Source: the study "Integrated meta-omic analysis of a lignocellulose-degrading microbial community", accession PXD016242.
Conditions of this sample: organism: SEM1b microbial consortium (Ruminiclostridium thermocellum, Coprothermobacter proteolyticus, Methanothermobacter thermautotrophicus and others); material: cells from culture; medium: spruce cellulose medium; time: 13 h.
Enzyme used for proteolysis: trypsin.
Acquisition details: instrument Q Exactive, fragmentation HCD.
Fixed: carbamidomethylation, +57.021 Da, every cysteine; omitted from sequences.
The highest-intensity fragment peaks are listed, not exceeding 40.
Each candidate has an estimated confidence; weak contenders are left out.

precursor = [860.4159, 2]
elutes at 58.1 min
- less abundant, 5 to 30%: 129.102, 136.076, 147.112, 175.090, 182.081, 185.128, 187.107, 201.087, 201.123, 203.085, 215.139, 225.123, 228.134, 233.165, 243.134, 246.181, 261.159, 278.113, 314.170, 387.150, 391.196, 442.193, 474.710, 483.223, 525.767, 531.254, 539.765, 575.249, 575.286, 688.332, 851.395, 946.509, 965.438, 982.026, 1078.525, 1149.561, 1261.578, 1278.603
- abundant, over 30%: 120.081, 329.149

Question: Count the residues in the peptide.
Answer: The peptide has 14 residues.

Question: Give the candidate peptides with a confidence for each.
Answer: MADKELYNLAELFY
Reliability: secure, 99%

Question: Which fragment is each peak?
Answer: y1 (182.08), y2 (329.15), b2 (203.09), b5 (575.25), b6 (688.33), b7 (851.40), b8 (965.44), b8++ (483.22), b9 (1078.53), b9++ (539.77), b10 (1149.56), b10++ (575.29), b11 (1278.60), b8-NH3++ (474.71), b9-NH3++ (531.25), b11-NH3 (1261.58), a2 (175.09), int LA (185.13), int AE (201.09), int EL-CO (215.14), int EL-H2O (225.12), int NL (228.13), int LF-CO (233.17), int EL (243.13), int LF (261.16), int YN (278.11), int LAE (314.17), int LYN (391.20), imm. F (120.08), imm. Y (136.08)